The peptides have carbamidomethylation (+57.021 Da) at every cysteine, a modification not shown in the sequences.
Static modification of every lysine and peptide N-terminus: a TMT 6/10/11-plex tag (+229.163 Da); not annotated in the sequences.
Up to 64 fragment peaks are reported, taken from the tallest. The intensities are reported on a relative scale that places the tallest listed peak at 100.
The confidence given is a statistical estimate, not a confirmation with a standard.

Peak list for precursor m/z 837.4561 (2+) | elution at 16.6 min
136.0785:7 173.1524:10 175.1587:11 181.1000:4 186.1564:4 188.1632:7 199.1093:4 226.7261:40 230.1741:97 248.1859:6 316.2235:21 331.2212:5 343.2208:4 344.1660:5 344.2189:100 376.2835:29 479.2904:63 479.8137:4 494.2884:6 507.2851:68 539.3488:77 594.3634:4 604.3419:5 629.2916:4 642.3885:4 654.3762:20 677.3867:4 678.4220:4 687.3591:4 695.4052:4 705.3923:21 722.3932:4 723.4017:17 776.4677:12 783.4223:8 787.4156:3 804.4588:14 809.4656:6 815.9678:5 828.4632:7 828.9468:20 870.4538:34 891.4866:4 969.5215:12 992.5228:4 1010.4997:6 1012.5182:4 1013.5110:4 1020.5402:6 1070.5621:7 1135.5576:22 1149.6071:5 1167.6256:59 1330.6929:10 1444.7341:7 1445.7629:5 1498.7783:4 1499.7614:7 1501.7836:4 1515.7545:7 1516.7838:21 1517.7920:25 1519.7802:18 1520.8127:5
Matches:
  NYPTVSEDYK: confident, 99%
Modifications: only the fixed ones
Elemental formula: C70[13C]8H118N14[15N]2O24
Precursor error: +15.7 ppm
Cleavages seen: 9 of 9
Measured neutral mass: 1672.898 Da
Residues the ladder does not order: none
Explained peaks:
136.0785 7 imm Y
173.1524 10 unknown
175.1587 11 unknown
181.1000 4 int. PT-H2O
186.1564 4 unknown
188.1632 7 unknown
199.1093 4 int. PT
226.7261 40 unknown
230.1741 97 whole tag
248.1859 6 unknown
316.2235 21 a1
331.2212 5 unknown
343.2208 4 unknown
344.1660 5 unknown
344.2189 100 b1
376.2835 29 y1
479.2904 63 a2
479.8137 4 unknown
494.2884 6 unknown
507.2851 68 b2
539.3488 77 y2
594.3634 4 unknown
604.3419 5 b3
629.2916 4 int. PTVSED
642.3885 4 unknown
654.3762 20 y3
677.3867 4 a4
678.4220 4 unknown
687.3591 4 unknown
695.4052 4 unknown
705.3923 21 b4
722.3932 4 unknown
723.4017 17 unknown
776.4677 12 a5
783.4223 8 y4
787.4156 3 unknown
804.4588 14 b5
809.4656 6 unknown
815.9678 5 unknown
828.4632 7 p-H2O++
828.9468 20 p-NH3++
870.4538 34 y5
891.4866 4 b6
969.5215 12 y6
992.5228 4 unknown
1010.4997 6 unknown
1012.5182 4 unknown
1013.5110 4 unknown
1020.5402 6 b7
1070.5621 7 y7
1135.5576 22 b8
1149.6071 5 y8-H2O
1167.6256 59 y8
1330.6929 10 y9
1444.7341 7 unknown
1445.7629 5 unknown
1498.7783 4 unknown
1499.7614 7 unknown
1501.7836 4 unknown
1515.7545 7 unknown
1516.7838 21 unknown
1517.7920 25 unknown
1519.7802 18 unknown
1520.8127 5 unknown

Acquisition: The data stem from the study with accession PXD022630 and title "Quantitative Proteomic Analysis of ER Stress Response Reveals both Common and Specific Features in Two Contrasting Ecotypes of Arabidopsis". The sample comes from Arabidopsis thaliana. The sample: material: whole seedlings. Digestion: trypsin. The peptide ions were fragmented by HCD; the mass spectrometer was Q Exactive.